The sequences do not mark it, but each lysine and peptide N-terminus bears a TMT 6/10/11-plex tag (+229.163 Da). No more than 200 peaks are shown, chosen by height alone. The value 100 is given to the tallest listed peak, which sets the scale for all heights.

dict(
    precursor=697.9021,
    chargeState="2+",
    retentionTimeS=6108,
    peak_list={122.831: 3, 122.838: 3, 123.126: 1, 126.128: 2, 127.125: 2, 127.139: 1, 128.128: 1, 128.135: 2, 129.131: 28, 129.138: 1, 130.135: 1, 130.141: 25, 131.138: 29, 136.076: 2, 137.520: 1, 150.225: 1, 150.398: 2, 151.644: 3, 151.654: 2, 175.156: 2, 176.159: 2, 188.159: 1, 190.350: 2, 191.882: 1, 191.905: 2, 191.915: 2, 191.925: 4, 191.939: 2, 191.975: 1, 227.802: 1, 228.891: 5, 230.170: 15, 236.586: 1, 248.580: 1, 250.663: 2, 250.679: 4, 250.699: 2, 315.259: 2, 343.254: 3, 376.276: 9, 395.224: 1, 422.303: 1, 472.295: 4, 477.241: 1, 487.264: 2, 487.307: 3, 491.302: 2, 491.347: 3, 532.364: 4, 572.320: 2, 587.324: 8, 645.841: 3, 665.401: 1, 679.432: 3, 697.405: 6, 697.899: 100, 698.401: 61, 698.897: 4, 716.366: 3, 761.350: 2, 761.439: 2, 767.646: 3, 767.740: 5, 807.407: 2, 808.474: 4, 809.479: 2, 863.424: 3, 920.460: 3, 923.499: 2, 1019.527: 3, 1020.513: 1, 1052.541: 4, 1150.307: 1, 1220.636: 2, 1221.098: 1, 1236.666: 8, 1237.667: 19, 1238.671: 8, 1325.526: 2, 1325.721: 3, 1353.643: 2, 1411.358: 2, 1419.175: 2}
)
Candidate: IEDEFGVK (prob. 99%)
Molecular formula: C58[13C]8H105N11[15N]2O19
Calculated monoisotopic mass: 1393.7859 Da
Error: +2.7 ppm
Intensity explained: 70%
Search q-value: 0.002
Protein match: Large ribosomal subunit protein bL12 (rplL, A0A2A5L7S3)
Location: 27-34
Observed mass: 1393.790 Da
Termini: one end was not made by the enzyme
Stretches of unproven order: none
Labelled peaks: 126.128 (reporter ion) | 127.125 (reporter ion) | 127.139 (reporter ion) | 128.128 (reporter ion) | 128.135 (reporter ion) | 129.131 (reporter ion) | 129.138 (reporter ion) | 130.135 (reporter ion) | 130.141 (reporter ion) | 131.138 (reporter ion) | 230.170 (cleaved tag) | 315.259 (a1) | 343.254 (b1) | 376.276 (y1) | 472.295 (b2) | 532.364 (y3) | 587.324 (b3) | 679.432 (y4) | 697.899 (precursor(2+)) | 698.401 (precursor(2+) 13C) | 698.897 (precursor(2+) 13C2) | 716.366 (b4) | 808.474 (y5) | 809.479 (y5 13C) | 863.424 (b5) | 920.460 (b6) | 923.499 (y6) | 1019.527 (b7) | 1052.541 (y7)

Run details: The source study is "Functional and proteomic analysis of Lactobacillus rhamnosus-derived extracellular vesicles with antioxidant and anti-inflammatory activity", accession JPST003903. Sample from Lacticaseibacillus rhamnosus. Sample conditions: strain: BS-Pro-8 (KCTC 15876BP); material: bacterial vesicles (extracellular vesicles and cell-derived vesicles, pooled); method: TMT 6-plex, nano-LC C18, Orbitrap Exploris 480; tmt channels: extracellular vesicles and cell-derived vesicles. Cleaved with trypsin. Fragmentation was carried out by HCD.